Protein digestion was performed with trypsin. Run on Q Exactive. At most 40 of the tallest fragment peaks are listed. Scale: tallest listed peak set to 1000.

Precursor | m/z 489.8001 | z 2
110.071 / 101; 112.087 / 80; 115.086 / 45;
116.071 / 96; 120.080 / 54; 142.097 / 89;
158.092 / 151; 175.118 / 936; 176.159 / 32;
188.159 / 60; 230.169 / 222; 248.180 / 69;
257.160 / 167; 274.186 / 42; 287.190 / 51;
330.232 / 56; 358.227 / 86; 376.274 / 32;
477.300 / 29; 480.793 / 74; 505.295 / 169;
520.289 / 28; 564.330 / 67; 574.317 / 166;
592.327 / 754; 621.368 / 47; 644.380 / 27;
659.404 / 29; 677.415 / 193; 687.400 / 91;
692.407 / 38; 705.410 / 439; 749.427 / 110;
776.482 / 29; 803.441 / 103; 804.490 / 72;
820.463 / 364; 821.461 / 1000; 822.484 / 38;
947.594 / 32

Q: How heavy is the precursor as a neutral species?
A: Evaluating 2 × (m/z − 1.00728) gives 977.586 Da.

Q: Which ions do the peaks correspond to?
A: 175.118 y1 | 274.186 y2 | 621.368 y5 | 692.407 y6 | 287.190 b1 | 358.227 b2 | 505.295 b3 | 592.327 b4 | 705.410 b5 | 158.092 y1-17 | 257.160 y2-17 | 574.317 b4-18 | 687.400 b5-18 | 330.232 a2 | 477.300 a3 | 564.330 a4 | 677.415 a5 | 480.793 p-18(2+) | 112.087 immonium R-17 | 120.080 immonium F | 230.169 cleaved tag

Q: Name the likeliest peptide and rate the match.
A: (tmt)-GAFSIVR
ID confidence: 99%

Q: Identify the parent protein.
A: calcium/calmodulin-dependent protein kinase (NEMVEDRAFT_v1g220432, A7T0H5), residues 22 to 28.

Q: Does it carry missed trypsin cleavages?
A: Zero.

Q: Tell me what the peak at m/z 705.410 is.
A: Assignment for m/z 705.410: b5, i.e. the first 5 residues (GAFSI), charge 1+.

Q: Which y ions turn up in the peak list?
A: y1, y2, y5 and y6.